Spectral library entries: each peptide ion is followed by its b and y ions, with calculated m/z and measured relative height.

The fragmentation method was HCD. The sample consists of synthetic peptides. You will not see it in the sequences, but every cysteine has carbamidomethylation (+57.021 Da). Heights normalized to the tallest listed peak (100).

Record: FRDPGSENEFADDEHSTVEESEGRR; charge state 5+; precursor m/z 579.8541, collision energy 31
130.085 1 y3³⁺
175.119 11 y1
194.624 8 y3²⁺
210.106 2 b3²⁺
258.632 1 b4²⁺
259.146 1 y4²⁺
302.662 12 y5²⁺
304.177 6 b2
330.659 5 b6²⁺
367.183 11 y6²⁺
388.242 4 y3
395.180 6 b7²⁺
419.204 40 b3
429.541 17 y11³⁺
431.704 4 y7²⁺
452.201 6 b8²⁺
472.555 7 y12³⁺
481.239 4 y8²⁺
510.897 19 y13³⁺
516.257 2 b4
516.723 11 b9²⁺
531.762 12 y9²⁺
549.240 44 y14³⁺
572.919 100 y15³⁺
575.278 56 y10²⁺
604.316 3 y5
621.942 39 y16³⁺
625.775 1 b11²⁺
643.808 37 y11²⁺
660.310 29 b6
664.956 1 y17³⁺
708.329 25 y12²⁺
733.359 2 y6
765.843 28 y13²⁺
789.353 26 b7
823.356 42 y14²⁺
858.875 41 y15²⁺
862.401 1 y7
903.396 11 b8
932.409 11 y16²⁺
996.930 1 y17²⁺
1032.438 5 b9
1062.517 1 y9
1149.549 1 y10

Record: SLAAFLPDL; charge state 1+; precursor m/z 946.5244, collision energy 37
132.102 1 y1
201.123 44 b2
247.129 10 y2
272.160 100 b3
343.198 46 b4
344.182 48 y3
457.266 6 y4
490.266 7 b5
603.350 1 b6

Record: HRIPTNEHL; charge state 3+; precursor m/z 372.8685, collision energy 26
132.102 26 y1
147.587 10 b2²⁺
204.129 7 b3²⁺
252.656 5 b4²⁺
269.161 17 y2
294.167 25 b2
303.180 8 b5²⁺
355.677 8 y6²⁺
360.201 24 b6²⁺
398.203 3 y3
407.251 18 b3
424.722 100 b7²⁺
490.270 16 y8²⁺
493.252 49 b8²⁺
512.246 15 y4
605.352 3 b5
613.294 12 y5
710.347 9 y6
719.395 17 b6
823.431 2 y7
848.437 47 b7